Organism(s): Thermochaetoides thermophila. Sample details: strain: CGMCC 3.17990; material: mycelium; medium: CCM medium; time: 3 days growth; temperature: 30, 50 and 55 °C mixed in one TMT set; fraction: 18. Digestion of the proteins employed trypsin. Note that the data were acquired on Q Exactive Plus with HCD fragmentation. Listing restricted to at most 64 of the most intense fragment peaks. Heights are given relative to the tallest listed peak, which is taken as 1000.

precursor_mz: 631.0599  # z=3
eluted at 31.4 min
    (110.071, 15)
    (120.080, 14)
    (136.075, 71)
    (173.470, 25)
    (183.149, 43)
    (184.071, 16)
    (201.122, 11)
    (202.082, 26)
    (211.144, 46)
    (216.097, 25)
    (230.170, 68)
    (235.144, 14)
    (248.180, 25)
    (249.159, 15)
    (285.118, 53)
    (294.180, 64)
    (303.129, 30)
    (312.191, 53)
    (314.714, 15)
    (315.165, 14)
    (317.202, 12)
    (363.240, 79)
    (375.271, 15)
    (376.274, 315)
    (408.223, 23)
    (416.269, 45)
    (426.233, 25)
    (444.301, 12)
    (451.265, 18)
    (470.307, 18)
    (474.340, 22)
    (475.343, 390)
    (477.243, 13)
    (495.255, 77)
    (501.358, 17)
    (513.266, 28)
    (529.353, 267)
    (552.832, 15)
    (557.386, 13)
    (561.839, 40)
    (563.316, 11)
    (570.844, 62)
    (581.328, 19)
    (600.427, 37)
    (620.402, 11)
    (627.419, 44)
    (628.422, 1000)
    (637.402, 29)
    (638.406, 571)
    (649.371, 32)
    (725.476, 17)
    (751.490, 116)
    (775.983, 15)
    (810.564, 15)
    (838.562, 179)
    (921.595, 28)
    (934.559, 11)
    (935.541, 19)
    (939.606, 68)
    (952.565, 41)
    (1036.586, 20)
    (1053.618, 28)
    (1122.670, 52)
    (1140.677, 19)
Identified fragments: y1 +K[+229.1629] (376.274); y2 +V (475.343); y3 +Y (638.406); y4 +L (751.490); y6 +NS (952.565); y7 +T (1053.618); b1 +[+229.1629]-S (317.202); b2 +V (416.269); b3 +L (529.353); b4 +V (628.422); b5 +P (725.476); b6 +L (838.562); b7 +T (939.606); b9 +NS (1140.677); y6-H2O (934.559); y6-NH3 (935.541); y7-NH3 (1036.586); b7-H2O (921.595); b9-H2O (1122.670); a3 (501.358); a4 (600.427); a6 (810.564); internal-PL-CO (183.149); internal-NS-H2O (184.071); internal-SL (201.122); internal-NS (202.082); internal-PL (211.144); internal-TN (216.097); internal-TNS-H2O (285.118); internal-PLT-H2O (294.180); internal-TNS (303.129); internal-PLT (312.191); internal-NSL (315.165); internal-PLTN (426.233); internal-PLTNS (513.266); imm(Y) (136.075); intact tag (230.170)
Proposed peptide: [+229.1629]-SVLVPLTNSLYVK[+229.1629] 0.99
Chemical formula: C83[13C]8H153N17[15N]2O23; Monoisotopic mass: 1890.1596 Da; Explained intensity: 85%; Protein match: Uncharacterized protein (CTHT_0008950, G0S070); Taxon: Chaetomium thermophilum; Stretches of unproven order: N8-S9